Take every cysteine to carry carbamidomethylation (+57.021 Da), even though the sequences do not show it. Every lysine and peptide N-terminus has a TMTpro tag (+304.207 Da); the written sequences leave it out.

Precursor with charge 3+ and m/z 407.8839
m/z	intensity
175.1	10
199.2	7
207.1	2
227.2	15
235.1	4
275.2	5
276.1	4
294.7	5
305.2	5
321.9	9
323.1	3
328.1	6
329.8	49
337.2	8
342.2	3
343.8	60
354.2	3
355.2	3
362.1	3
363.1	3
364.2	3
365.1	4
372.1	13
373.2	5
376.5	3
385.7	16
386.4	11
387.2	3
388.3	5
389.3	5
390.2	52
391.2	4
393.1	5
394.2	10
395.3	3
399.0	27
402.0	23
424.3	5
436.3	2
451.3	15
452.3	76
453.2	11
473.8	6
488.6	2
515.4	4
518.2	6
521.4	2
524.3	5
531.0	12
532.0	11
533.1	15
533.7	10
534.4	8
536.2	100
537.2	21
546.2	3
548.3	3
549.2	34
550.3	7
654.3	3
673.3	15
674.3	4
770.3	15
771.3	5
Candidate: FPHEMTR, firm, 98%
PTMs: only the fixed ones | Formula: C48[13C]7H85N13[15N]2O14S | Theoretical neutral mass: 1220.6297 Da | Taxon: Rattus norvegicus | Neutral mass: 1220.630 Da | Stretches of unproven order: E4-M5
Assignments:
- y4, 536.2
- b1, 452.3
- b3^2, 343.8
- y3-NH3, 390.2
- b2, 549.2
- parent-H2O^3, 402.0
- y4 M+1, 537.2
- y6^2, 385.7
- y6, 770.3
- y5, 673.3
- b1 M+1, 453.2
- y1, 175.1
- y5^2, 337.2
- b2 M+1, 550.3
- b5^2, 473.8
- b6^2, 524.3
- a1, 424.3
- y6 M+1, 771.3
- y3-NH3 M+1, 391.2
- y5 M+1, 674.3
- a2, 521.4

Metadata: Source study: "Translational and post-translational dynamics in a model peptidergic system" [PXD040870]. This one is from Rattus norvegicus. Conditions of this sample: strain: Sprague Dawley; material: supraoptic nucleus (neuronal cell bodies); group: treatments mixed within TMT plex: control and 48 h water deprivation; fraction: 12. The sample was digested using trypsin. Fragmentation: CID; instrument: Orbitrap Fusion Lumos. MS2 resolution: low (0.5 m/z tolerance).